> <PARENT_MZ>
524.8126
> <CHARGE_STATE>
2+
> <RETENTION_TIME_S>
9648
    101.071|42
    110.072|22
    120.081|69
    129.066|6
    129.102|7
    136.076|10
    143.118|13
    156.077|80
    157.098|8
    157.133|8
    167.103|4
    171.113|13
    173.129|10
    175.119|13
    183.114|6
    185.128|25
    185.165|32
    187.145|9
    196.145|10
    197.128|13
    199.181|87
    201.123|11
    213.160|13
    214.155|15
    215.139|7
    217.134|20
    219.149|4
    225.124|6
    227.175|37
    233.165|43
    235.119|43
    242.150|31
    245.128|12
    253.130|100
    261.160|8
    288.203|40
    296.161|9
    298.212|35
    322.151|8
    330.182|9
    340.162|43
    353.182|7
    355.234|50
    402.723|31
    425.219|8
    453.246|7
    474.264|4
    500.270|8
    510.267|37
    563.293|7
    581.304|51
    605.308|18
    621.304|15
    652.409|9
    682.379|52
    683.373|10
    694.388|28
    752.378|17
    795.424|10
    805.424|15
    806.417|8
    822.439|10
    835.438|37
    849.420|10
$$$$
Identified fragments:
mz,ion
101.07,immonium Q
110.07,immonium H
129.07,int(AG)
143.12,int(GI-CO)
156.08,y1
157.13,int(IA-CO)
171.11,int(GI)
173.13,int(IS-CO)
183.11,int(IS-H2O)
185.13,int(IA)
199.18,a2
201.12,int(IS)
214.16,int(LQ-CO)
227.18,b2
235.12,y2-H2O
242.15,int(LQ)
253.13,y2
322.15,y3-H2O
340.16,y3
355.23,b3
402.72,y8-H2O 2+
453.25,y4
510.27,y5
563.29,y6-H2O
581.30,y6
694.39,y7
805.42,y8-NH3
Leading candidate: LLQIAGISPH
Match confidence: 0.99
Modified residues: none; Calculated monoisotopic mass: 1047.6077 Da; Error: +2.8 ppm; Backbone bonds with an ion: 8 of 9; From protein: ATP-dependent clpX-like chaperone, mitochondrial (CLPX, O76031); Protein's organism: Homo sapiens; Neutral mass: 1047.611 Da; Order taken from the database: none

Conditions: Species: Homo sapiens. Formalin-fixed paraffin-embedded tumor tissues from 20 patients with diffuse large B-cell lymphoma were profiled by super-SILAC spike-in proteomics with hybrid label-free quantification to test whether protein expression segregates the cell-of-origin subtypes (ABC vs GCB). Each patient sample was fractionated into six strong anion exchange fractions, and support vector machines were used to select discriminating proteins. Experimental condition: material: formalin-fixed paraffin-embedded tumor tissue; clinical group: diffuse large B-cell lymphoma; mixed: patient tumor and super-SILAC cell line standard; extract: tryptic peptides, strong anion exchange fractionation. For these spectra the fragmentation method was HCD.